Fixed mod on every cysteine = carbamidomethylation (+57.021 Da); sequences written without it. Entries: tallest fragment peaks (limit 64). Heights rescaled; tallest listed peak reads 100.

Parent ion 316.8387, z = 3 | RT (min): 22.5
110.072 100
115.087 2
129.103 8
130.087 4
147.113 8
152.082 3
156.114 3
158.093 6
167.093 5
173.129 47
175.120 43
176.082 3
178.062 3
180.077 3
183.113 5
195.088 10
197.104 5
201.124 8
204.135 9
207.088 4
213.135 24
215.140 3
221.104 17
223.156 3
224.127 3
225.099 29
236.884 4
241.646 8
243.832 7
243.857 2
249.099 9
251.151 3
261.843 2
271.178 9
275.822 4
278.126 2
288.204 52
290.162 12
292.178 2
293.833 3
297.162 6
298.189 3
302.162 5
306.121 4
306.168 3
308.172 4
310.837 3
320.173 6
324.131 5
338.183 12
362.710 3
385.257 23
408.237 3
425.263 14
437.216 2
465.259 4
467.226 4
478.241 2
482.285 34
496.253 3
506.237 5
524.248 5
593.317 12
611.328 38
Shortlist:
1. HSLEGHLR	99%
Formula: C40H65N15O12; Explained intensity: 78%; Backbone bonds with an ion: 6 of 7; Precursor neutral mass: 947.494 Da
Fragment matches:
110.072,immonium H
158.093,y(1)-NH3
167.093,int. GH-CO
173.129,int. SL-CO
175.120,y(1)
183.113,int. SL-H2O
195.088,int. GH
197.104,a(2)
201.124,int. SL
207.088,b(2)-H2O
213.135,y(3)(2+)
223.156,int. HL-CO
225.099,b(2)
241.646,y(4)(2+)
251.151,int. HL
271.178,y(2)-NH3
288.204,y(2)
297.162,y(5)-H2O(2+)
306.121,int. EGH-H2O
306.168,y(5)(2+)
308.172,int. GHL
310.837,prec-H2O(3+)
320.173,b(3)-H2O
324.131,int. EGH
338.183,b(3)
362.710,y(6)(2+)
408.237,y(3)-NH3
425.263,y(3)
437.216,int. LEGH
465.259,y(4)-NH3
467.226,b(4)
482.285,y(4)
496.253,a(5)
506.237,b(5)-H2O
524.248,b(5)
593.317,y(5)-H2O
611.328,y(5)

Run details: The sample comes from Homo sapiens. Conditions of this sample: clinical group: histologically normal; time: adult; material: liver; extract: SDS-PAGE gel protein fractionation; method: gel fractionation, LTQ Orbitrap Elite; fraction: 01. The peptides come from proteins digested with trypsin. MS2 fragmentation method: HCD.